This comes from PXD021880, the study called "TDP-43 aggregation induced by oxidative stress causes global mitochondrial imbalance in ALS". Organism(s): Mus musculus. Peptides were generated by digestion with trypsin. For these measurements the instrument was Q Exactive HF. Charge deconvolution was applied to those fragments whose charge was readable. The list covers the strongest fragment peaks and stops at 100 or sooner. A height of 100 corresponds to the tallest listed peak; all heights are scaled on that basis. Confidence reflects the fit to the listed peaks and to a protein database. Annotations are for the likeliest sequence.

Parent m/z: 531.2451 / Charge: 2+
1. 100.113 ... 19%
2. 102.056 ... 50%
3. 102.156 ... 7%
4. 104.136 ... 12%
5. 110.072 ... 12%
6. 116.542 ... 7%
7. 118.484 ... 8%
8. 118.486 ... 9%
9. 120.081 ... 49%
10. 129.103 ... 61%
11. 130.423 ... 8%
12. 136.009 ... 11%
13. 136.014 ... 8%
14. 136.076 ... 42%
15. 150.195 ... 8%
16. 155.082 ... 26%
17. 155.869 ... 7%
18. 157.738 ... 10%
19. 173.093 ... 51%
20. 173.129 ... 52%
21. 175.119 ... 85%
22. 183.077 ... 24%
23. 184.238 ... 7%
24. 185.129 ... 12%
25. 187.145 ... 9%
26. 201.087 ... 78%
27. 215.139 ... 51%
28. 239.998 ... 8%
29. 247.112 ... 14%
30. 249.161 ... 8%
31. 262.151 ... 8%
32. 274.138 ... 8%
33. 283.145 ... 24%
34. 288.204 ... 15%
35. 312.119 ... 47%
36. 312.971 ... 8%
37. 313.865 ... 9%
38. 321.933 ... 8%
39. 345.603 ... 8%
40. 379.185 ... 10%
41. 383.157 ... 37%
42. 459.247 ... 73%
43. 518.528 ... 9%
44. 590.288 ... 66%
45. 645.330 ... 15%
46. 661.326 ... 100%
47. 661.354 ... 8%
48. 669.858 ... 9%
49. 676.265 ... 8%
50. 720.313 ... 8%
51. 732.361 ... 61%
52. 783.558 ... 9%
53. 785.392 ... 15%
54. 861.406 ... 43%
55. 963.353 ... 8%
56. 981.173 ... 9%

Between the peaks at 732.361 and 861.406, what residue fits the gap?
Observed 129.045, residue mass 129.043, matched to glutamate (E).

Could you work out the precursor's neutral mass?
1060.476 Da, where the mass equals 2 times (m/z − 1.00728).

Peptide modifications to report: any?
No, there is none to report.

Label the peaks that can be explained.
175.119 → y1
459.247 → y3
590.288 → y4
661.326 → y5
732.361 → y6
861.406 → y7
201.087 → b2
183.077 → b2-18
312.119 → b3-18
383.157 → b4-18
102.056 → a1
173.093 → a2
110.072 → immonium H
120.081 → immonium F

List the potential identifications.
EAEAAMFHR (99%)

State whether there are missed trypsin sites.
Zero.

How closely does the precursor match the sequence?
Expected m/z 531.2453; deviation -0.3 ppm.